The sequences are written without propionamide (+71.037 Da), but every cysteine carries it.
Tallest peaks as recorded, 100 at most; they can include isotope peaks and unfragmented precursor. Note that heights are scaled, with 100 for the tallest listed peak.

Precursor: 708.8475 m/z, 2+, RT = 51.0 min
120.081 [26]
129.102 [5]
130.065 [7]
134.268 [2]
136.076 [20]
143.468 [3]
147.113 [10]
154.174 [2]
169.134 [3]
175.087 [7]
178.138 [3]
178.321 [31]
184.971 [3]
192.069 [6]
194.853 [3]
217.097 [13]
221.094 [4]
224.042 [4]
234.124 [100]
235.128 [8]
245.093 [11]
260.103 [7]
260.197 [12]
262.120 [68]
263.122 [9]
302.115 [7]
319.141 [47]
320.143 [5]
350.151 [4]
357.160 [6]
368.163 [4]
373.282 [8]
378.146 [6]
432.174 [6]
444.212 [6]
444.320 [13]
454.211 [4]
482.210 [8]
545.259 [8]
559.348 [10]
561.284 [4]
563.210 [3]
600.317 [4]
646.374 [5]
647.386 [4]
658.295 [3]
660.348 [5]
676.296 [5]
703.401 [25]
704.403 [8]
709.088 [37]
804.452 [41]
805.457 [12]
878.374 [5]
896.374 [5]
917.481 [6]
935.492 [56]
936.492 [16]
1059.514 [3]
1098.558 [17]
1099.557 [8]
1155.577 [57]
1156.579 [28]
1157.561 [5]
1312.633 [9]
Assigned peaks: 147.113 = y1 +K, 260.197 = y2 +I, 373.282 = y3 +L, 444.320 = y4 +A, 559.348 = y5 +D, 646.374 = y6 +S, 703.401 = y7 +G, 804.452 = y8 +T, 935.492 = y9 +M, 1098.558 = y10 +Y, 1155.577 = y11 +G, 262.120 = b2 +NF, 319.141 = b3 +G, 482.210 = b4 +Y, 129.102 = y1-H2O, 917.481 = y9-H2O, 245.093 = b2-NH3, 302.115 = b3-NH3, 234.124 = a2, 454.211 = a4, 221.094 = GY internal, 368.163 = FGY internal, 120.081 = imm(F), 136.076 = imm(Y), 235.128 = a2 isotope, 263.122 = b2 isotope, 320.143 = b3 isotope, 704.403 = y7 isotope, 805.457 = y8 isotope, 936.492 = y9 isotope, 1099.557 = y10 isotope, 1156.579 = y11 isotope
Peptide call: NFGYMTGSDALIK - firm, 99%
Molecular formula: C63H97N15O20S
Monoisotopic mass: 1415.6755 Da
Precursor error: +3.5 ppm
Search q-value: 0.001

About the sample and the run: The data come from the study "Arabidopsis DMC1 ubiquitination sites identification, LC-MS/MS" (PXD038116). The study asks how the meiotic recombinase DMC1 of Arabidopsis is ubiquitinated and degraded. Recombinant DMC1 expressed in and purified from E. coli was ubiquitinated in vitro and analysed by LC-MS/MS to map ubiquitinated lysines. Sample conditions: organism: Arabidopsis thaliana; material: recombinant DMC1 protein purified from Escherichia coli; treatment: in vitro ubiquitination assay. For digestion, trypsin was used. MS/MS acquired on Orbitrap Fusion Lumos.